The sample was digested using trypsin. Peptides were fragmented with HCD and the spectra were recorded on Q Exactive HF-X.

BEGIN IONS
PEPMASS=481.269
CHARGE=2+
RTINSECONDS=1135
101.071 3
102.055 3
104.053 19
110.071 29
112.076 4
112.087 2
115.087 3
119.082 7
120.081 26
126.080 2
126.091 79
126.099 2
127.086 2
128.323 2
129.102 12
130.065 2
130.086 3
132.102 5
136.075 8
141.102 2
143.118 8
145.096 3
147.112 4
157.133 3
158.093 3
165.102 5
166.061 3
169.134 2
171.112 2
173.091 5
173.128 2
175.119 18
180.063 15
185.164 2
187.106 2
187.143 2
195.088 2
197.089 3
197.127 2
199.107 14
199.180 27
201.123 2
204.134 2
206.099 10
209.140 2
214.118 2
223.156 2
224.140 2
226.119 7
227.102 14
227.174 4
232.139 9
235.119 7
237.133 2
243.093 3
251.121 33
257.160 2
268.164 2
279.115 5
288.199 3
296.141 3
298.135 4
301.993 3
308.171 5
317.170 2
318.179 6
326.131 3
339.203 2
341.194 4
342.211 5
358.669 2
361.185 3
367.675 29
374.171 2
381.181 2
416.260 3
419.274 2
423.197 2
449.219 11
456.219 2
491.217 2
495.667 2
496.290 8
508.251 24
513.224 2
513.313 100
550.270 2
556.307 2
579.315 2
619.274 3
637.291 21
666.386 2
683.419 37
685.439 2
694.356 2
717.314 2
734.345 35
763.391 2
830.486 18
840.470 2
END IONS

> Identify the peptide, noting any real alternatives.
MFK[Acetyl]PQLR
Confidence in the match: 99%

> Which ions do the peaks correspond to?
- y1, 175.119
- y2, 288.199
- y3, 416.260
- y4, 513.313
- y4^2, 257.160
- y5, 683.419
- y5^2, 342.211
- y6, 830.486
- b2, 279.115
- b3, 449.219
- y1-17, 158.093
- y4-17, 496.290
- y5-17, 666.386
- a2, 251.121
- int PQL, 339.203
- imm Q, 101.071
- imm M, 104.053
- imm R-17, 112.087
- imm F, 120.081
- imm K(ac)-17, 126.091
- imm K(ac), 143.118

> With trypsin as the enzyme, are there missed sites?
Count: 0.

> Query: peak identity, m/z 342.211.
At m/z 342.211: y5^2, corresponding to the last 5 residues (KPQLR), charge 2+.

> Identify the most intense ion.
m/z 513.313, ion y4, the last 4 residues (PQLR), charge 1+.

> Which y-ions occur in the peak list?
y1, y2, y3, y4, y5 and y6.